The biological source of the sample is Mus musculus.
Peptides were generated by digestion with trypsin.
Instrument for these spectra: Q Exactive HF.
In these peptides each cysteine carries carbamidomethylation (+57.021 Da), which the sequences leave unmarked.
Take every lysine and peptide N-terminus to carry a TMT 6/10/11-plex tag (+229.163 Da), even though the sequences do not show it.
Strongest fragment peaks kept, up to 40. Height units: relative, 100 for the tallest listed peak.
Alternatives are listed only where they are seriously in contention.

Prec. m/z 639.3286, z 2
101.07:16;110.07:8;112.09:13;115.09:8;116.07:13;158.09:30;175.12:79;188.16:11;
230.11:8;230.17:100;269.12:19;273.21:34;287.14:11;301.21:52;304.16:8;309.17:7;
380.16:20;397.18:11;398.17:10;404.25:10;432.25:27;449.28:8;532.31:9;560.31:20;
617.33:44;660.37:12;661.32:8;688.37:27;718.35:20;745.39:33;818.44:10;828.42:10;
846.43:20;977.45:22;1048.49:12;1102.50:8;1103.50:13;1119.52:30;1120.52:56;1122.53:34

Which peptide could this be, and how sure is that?
AMQGAGTQER
Match confidence: 99%
Competing matches: none

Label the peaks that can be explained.
101.07 immonium Q | 112.09 immonium R-17 | 158.09 y1-17 | 175.12 y1 | 230.11 int TQ | 230.17 whole tag | 273.21 a1 | 287.14 y2-17 | 301.21 b1 | 304.16 y2 | 404.25 a2 | 432.25 b2 | 532.31 a3 | 560.31 b3 | 617.33 b4 | 660.37 a5 | 661.32 y6 | 688.37 b5 | 718.35 y7 | 745.39 b6 | 818.44 a7 | 828.42 b7-18 | 846.43 b7 | 977.45 y9

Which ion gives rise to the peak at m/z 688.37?
m/z 688.37: b5, the first 5 residues (AMQGA), charge 1+.

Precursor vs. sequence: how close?
The error is +2.3 ppm, given a calculated m/z of 639.3271.

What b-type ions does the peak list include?
b1, b2, b3, b4, b5, b6 and b7.